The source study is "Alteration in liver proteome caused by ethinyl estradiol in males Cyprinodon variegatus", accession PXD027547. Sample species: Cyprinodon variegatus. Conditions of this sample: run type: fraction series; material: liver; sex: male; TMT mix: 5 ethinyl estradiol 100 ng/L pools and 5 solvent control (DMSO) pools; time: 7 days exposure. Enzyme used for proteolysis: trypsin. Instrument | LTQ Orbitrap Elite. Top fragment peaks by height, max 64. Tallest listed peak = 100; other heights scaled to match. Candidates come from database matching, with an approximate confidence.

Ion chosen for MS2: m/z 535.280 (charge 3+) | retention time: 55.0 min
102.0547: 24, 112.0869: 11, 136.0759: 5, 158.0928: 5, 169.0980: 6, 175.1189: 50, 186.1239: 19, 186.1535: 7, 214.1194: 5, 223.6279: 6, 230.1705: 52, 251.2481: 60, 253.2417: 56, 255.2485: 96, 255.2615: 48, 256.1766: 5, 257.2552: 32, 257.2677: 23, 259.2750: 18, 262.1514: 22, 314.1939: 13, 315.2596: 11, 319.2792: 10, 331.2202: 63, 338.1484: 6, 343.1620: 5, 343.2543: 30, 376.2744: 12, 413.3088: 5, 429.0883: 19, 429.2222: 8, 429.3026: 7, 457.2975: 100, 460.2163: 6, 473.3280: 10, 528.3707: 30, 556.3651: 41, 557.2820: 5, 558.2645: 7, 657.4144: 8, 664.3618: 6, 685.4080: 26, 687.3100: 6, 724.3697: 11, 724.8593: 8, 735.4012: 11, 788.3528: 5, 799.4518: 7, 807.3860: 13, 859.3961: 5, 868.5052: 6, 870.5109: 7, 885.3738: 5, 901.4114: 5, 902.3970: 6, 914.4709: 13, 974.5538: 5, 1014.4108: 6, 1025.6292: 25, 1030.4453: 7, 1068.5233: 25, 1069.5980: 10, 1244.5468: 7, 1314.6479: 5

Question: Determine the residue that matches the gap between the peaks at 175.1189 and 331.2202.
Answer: Observed 156.1013, residue mass 156.1011, matched to arginine (R).

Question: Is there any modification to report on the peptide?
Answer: Yes - a TMT 6/10/11-plex tag on the N-terminus and deamidation on N9.

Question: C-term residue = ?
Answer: Arginine (R)

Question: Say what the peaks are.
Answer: 175.1189 y1 +R, 331.2202 y2 +R, 223.6279 y3++ +N(deam), 460.2163 y7++, 343.2543 b1 +(tmt)-I, 457.2975 b2 +N, 556.3651 b3 +V, 685.4080 b4 +E, 799.4518 b5 +N, 158.0928 y1-NH3, 314.1939 y2-NH3, 429.2222 y3-NH3, 557.2820 y4-H2O, 558.2645 y4-NH3, 687.3100 y5-NH3, 788.3528 y6-NH3, 901.4114 y7-H2O, 902.3970 y7-NH3, 1244.5468 y10-NH3, 315.2596 a1, 429.3026 a2, 528.3707 a3, 657.4144 a4, 343.1620 int NVE, 102.0547 imm(E), 112.0869 imm(R-NH3), 230.1705 whole tag

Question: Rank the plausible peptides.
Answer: {"(tmt)-INVENTEEN(deam)RR": "high"}